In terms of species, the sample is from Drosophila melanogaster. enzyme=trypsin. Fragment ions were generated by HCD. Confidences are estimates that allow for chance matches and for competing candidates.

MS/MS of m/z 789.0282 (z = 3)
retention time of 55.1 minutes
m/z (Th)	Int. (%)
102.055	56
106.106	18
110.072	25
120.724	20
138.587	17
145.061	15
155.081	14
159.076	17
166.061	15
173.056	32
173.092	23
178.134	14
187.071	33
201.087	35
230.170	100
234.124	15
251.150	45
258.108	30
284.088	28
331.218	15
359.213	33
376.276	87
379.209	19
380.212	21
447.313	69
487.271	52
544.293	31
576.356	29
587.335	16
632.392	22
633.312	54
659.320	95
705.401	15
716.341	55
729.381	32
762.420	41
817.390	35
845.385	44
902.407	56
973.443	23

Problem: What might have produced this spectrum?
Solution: {"(tmt)-EGAGDGEGAEGDEAEGEEAK(tmt)": 0.99}

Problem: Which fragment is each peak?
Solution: 376.276 is y1; 447.313 is y2; 576.356 is y3; 705.401 is y4; 762.420 is y5; 359.213 is b1; 487.271 is b3; 544.293 is b4; 659.320 is b5; 716.341 is b6; 845.385 is b7; 902.407 is b8; 973.443 is b9; 331.218 is a1; 817.390 is a7; 145.061 is internal GD-CO; 159.076 is internal GE-CO; 173.056 is internal GD; 173.092 is internal AE-CO; 187.071 is internal GE; 201.087 is internal AE; 258.108 is internal EGA; 102.055 is imm(E); 230.170 is whole tag

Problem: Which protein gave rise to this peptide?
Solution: Zinc finger protein on ecdysone puffs (Pep, P41073), residues 399 to 418 (other genes whose proteins hold it: 1).

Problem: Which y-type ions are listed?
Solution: y1, y2, y3, y4 and y5.

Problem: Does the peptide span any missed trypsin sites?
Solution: No missed cleavages.